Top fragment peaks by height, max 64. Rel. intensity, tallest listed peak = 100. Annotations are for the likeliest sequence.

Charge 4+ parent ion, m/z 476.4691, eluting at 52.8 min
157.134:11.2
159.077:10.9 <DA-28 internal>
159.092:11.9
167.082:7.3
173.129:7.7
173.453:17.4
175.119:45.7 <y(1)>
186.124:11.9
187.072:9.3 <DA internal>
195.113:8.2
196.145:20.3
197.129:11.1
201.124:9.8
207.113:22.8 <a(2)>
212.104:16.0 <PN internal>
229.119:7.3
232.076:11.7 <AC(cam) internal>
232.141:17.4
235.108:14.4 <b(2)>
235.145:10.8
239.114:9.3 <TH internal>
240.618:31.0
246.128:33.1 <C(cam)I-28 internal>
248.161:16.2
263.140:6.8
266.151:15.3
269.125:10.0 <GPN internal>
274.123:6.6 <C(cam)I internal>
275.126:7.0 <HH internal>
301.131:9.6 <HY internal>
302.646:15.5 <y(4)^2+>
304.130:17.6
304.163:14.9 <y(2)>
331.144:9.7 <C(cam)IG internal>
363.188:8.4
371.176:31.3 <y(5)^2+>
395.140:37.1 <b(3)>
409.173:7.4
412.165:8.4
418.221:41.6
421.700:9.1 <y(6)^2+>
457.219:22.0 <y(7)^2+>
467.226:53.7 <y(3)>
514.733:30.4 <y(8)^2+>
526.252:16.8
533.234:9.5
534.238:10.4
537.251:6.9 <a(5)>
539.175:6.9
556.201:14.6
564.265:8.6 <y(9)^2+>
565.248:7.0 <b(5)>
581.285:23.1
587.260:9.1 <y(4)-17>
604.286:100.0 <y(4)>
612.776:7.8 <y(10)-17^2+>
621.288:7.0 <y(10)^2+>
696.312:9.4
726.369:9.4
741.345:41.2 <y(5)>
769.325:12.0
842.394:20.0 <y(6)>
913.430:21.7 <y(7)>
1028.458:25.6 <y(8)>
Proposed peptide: YAC(cam)IGPNVDATHHYER
Confidence: 0.99
Modified residues: carbamidomethylation on C3
Monoisotopic mass: 1901.8479 Da
Mass error: -0.3 ppm
Share of listed intensity explained: 62%
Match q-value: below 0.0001
Taxon: Fusobacterium nucleatum
Order not fixed by the main ion series: Y1-A2, I4-G5

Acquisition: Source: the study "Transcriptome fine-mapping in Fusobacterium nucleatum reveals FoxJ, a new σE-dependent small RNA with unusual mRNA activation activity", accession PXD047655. Origin (species): Fusobacterium nucleatum subsp. nucleatum ATCC 23726. Conditions of this sample: strain: ATCC 23726; material: cells; genome: NZ_CP028109.1. The sample was digested using trypsin. Mass spectrometer Orbitrap Fusion, fragmentation HCD.